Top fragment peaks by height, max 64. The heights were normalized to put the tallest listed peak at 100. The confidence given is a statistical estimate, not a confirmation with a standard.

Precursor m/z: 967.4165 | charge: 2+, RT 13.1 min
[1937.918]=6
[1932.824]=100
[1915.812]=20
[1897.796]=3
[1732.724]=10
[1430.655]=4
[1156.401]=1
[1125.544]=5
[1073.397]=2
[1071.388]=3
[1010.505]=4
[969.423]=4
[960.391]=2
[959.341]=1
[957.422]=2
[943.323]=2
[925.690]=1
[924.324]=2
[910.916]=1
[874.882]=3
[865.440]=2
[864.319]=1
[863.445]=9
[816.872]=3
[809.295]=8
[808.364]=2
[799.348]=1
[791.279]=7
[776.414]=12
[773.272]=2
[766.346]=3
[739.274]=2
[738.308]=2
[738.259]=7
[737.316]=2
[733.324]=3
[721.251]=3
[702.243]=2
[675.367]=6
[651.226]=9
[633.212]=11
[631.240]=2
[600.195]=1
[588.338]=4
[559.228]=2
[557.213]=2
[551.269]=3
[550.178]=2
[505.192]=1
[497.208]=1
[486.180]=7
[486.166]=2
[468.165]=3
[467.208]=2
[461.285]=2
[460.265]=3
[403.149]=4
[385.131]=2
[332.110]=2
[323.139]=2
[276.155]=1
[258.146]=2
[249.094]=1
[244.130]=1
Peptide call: DADTTM(+15.99)SADFSTSQALEK
Probability correct: 99%
Modified residues: oxidation on M6
Formula: C78H124N20O35S
Monoisotopic mass: 1932.8259 Da
Intensity explained: 35%
Bonds covered: 12 of 17
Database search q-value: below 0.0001
Protein match: non-specific protein-tyrosine kinase (Amuc_2078, B2UPB6)
Position in protein: 310-327
Taxon: Akkermansia muciniphila
Stretches of unproven order: D1-D3, Q14-L16, E17-K18
Assigned peaks: 258.15 y2-H2O, 276.16 y2, 385.13 b4-H2O, 403.15 b4, 486.18 b5-H2O, 588.34 y5, 633.21 b6-H2O, 651.23 b6, 675.37 y6, 738.26 b7, 766.35 y14²⁺, 776.41 y7, 791.28 b8-H2O, 808.36 y15-NH3²⁺, 809.30 b8, 816.87 y15²⁺, 863.45 y8, 924.32 b9, 1010.51 y9, 1071.39 b10, 1125.54 y10, 1430.66 y13

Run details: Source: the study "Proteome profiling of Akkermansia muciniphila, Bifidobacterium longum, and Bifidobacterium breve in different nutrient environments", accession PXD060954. The sample comes from Akkermansia muciniphila ATCC BAA-835. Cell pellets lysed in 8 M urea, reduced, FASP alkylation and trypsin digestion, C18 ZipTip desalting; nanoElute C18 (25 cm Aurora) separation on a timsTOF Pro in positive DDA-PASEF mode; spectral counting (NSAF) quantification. The sample: strain: ATCC BAA-835; treatment: monoculture; medium: BHI base medium; material: cell pellet; time: 24 h. Protease: trypsin. The experiment used timsTOF Pro as its mass spectrometer.